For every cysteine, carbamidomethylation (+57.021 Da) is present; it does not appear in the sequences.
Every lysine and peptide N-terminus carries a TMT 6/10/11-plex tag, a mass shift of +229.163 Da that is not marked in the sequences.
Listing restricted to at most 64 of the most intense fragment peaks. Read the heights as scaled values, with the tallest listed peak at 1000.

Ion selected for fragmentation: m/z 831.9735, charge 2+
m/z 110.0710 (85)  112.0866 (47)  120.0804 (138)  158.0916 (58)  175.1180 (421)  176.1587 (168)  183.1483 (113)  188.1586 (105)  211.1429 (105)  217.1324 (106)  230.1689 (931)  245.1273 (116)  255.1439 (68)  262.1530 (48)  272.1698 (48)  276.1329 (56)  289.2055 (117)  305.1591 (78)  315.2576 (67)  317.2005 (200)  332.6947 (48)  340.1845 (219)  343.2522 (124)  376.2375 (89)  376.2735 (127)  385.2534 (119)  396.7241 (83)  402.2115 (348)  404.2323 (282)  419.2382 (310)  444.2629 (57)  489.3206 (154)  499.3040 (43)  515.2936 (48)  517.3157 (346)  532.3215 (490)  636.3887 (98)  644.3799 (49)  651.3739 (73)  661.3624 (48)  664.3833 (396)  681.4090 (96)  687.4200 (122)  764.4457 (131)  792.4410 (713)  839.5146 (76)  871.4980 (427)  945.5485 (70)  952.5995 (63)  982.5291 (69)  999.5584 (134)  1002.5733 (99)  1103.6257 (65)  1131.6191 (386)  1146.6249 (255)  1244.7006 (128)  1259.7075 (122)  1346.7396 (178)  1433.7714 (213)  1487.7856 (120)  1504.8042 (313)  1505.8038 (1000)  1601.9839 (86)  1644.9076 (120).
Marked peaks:
175.1180,y1 +R
419.2382,y3 +PF
532.3215,y4 +I
661.3624,y5 +E
871.4980,y7 +PL
999.5584,y8 +Q
1146.6249,y9 +F
1259.7075,y10 +L
1346.7396,y11 +S
317.2005,b1 +S
404.2323,b2 +S
517.3157,b3 +L
664.3833,b4 +F
792.4410,b5 +Q
1002.5733,b7 +PL
1131.6191,b8 +E
1244.7006,b9 +I
158.0916,y1-NH3
305.1591,y2-NH3
402.2115,y3-NH3
515.2936,y4-NH3
982.5291,y8-NH3
499.3040,b3-H2O
289.2055,a1
376.2375,a2
489.3206,a3
636.3887,a4
764.4457,a5
1103.6257,a8
183.1483,int(PL-CO)
211.1429,int(PL)
217.1324,int(PF-CO)
245.1273,int(PF)
276.1329,int(FQ)
340.1845,int(PLE)
112.0866,imm(R-NH3)
120.0804,imm(F)
230.1689,whole tag
Putative peptide: SSLFQPLEIPFR (confident, 99%)
Precursor mass error: -1.2 ppm; Share of listed intensity explained: 69%; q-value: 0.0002; Protein match: mitogen-activated protein kinase kinase kinase (NEMVEDRAFT_v1g11279, A7SIN7); Protein positions: 62-73; Taxon: Nematostella vectensis; Neutral mass: 1661.932 Da

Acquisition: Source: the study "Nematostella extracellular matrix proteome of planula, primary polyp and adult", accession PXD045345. Derived from Nematostella vectensis. The sample: material: decellularized mesoglea (extracellular matrix). Proteolysis: trypsin. Mass spectrometer used: Q Exactive.